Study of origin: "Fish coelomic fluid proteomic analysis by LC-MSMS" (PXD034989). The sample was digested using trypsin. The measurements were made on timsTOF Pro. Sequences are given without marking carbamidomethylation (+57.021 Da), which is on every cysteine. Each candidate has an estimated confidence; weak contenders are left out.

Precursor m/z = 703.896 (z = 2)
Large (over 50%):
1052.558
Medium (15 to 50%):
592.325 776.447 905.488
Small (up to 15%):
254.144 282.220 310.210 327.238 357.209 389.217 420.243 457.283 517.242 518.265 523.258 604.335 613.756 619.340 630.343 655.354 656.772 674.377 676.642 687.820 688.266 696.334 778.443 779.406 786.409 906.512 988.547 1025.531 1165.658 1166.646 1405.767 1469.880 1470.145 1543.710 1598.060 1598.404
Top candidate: LGAIFEAITASVSK
Confidence: 90%
Formula: C64H107N15O20
Calculated mass: 1405.7817 Da
Intensity explained: 51%
Cleavages seen: 5 of 13
Precursor neutral mass: 1405.777 Da
Peak labels:
m/z 357.209: int AITA
m/z 389.217: int GAIF
m/z 420.243: y4+
m/z 518.265: y10-NH3++
m/z 592.325: y6+
m/z 776.447: y8+
m/z 905.488: y9+
m/z 1052.558: y10+